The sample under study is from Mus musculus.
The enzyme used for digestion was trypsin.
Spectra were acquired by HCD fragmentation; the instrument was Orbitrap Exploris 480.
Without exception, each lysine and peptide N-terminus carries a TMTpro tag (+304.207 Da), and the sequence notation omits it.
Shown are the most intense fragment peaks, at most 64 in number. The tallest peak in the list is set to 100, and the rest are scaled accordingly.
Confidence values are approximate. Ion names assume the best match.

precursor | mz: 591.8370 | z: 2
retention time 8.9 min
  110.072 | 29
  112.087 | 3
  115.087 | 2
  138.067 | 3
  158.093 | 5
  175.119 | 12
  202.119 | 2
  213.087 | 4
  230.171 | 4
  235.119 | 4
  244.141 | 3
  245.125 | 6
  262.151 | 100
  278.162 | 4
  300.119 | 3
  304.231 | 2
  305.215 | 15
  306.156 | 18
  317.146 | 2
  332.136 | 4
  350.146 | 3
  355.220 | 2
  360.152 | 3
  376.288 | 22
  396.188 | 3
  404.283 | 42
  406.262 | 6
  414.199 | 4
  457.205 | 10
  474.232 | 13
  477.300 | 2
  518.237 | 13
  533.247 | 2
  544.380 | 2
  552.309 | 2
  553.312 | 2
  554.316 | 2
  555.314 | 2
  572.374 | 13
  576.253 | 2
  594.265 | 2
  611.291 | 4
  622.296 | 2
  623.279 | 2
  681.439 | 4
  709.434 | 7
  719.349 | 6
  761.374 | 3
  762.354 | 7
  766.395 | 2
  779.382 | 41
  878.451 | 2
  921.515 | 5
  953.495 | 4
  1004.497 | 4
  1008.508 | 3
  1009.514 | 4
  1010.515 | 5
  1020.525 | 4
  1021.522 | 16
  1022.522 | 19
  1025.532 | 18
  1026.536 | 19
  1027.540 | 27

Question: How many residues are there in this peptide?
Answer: Its length is 8 residues.

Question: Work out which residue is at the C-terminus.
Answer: R = arginine.

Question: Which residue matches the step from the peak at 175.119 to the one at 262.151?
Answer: The difference is 87.032, which corresponds to serine (S), residue mass 87.032.

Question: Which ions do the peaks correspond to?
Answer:
- 262.15: y2
- 404.28: b1
- 779.38: y7
- 110.07: immonium H
- 376.29: a1
- 306.16: internal PAH
- 305.22: tag ion
- 518.24: internal PAHPD
- 474.23: y4
- 572.37: b3
- 175.12: y1
- 457.21: y4-NH3
- 762.35: y7-NH3
- 709.43: b4
- 245.13: y2-NH3
- 158.09: y1-NH3
- 921.52: b6
- 681.44: a4
- 611.29: y5
- 213.09: internal PD
- 235.12: internal HP
- 350.15: internal HPD
- 360.15: y3-NH3
- 761.37: y7-H2O
- 112.09: immonium R-NH3
- 300.12: internal PDS
- 244.14: y2-H2O
- 544.38: a3
- 594.27: y5-NH3
- 355.22: b4++

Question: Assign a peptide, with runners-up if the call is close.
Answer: VPAHPDSR (98%)

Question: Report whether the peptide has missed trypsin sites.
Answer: Missed sites: 0.

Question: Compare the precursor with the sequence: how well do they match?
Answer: Theoretical m/z 591.8312; mass error +9.9 ppm.

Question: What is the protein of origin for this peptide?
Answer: Probable cytosolic iron-sulfur protein assembly protein CIAO1 (Ciao1, Q99KN2), residues 11 to 18.

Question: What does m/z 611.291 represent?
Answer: The m/z 611.291 peak is y5, meaning the last 5 residues (HPDSR), charge 1+.